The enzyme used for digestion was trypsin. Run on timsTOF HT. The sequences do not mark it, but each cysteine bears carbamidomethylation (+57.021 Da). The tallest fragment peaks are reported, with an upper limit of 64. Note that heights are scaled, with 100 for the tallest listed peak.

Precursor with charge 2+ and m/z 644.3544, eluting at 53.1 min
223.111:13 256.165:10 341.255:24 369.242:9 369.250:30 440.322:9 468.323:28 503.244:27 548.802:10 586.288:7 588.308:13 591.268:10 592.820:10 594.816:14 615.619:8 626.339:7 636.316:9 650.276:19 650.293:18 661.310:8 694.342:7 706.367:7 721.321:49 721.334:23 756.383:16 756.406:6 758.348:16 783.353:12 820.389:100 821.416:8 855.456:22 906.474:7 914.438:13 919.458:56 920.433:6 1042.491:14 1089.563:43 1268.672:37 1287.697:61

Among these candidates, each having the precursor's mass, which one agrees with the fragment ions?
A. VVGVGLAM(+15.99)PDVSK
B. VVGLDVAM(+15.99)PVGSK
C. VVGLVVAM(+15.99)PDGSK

Option: C; peptide: VVGLVVAM(+15.99)PDGSK. b and y ion matches: 3 for A, 5 for B and 10 for C.

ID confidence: 0.99
What each peak is: 503.244: y5; 650.276: y6; 721.321: y7; 820.389: y8; 919.458: y9; 1089.563: y11; 594.816: y12²⁺; 256.165: b3; 369.250: b4; 468.323: b5; 586.288: y6-CH4SO; 855.456: y9-CH4SO; 341.255: a4; 440.322: a5; 1287.697: parent